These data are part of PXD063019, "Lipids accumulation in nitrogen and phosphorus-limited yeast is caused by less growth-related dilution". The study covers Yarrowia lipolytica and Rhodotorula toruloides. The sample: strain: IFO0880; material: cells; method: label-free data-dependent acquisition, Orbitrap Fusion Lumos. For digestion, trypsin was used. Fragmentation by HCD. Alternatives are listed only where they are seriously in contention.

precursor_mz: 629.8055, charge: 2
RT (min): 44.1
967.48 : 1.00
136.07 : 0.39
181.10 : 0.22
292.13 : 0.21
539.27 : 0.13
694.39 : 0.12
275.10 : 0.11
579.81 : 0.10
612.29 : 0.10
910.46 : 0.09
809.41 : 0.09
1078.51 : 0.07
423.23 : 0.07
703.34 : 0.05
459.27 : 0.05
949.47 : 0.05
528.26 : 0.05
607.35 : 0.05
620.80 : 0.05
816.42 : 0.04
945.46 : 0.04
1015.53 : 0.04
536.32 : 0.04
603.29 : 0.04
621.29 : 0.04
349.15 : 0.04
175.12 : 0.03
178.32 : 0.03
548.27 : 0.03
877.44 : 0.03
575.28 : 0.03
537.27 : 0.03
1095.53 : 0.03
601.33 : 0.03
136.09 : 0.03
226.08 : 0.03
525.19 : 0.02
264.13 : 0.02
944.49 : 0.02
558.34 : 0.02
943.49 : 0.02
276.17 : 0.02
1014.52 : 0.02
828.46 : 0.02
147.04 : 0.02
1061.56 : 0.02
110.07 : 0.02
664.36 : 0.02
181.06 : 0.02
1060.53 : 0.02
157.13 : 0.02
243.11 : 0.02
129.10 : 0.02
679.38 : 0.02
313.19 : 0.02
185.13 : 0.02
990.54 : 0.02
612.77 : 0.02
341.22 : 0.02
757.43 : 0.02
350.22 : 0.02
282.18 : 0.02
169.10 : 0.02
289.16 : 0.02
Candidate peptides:
1. YQGTDSALFTR [99%]
Mods: none; Backbone bonds with an ion: 10 of 10; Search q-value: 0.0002; Neutral mass: 1257.596 Da
Identified fragments: 136.07 (imm(Y)), 157.13 (internal AL-CO), 175.12 (y1), 185.13 (internal AL), 264.13 (a2), 275.10 (b2-NH3), 276.17 (y2), 292.13 (b2), 349.15 (b3), 423.23 (y3), 536.32 (y4), 539.27 (y10-H2O 2+), 548.27 (y10 2+), 607.35 (y5), 620.80 (precursor-H2O 2+), 621.29 (precursor-NH3 2+), 694.39 (y6), 809.41 (y7), 910.46 (y8), 949.47 (y9-H2O), 967.48 (y9), 1078.51 (y10-NH3), 1095.53 (y10)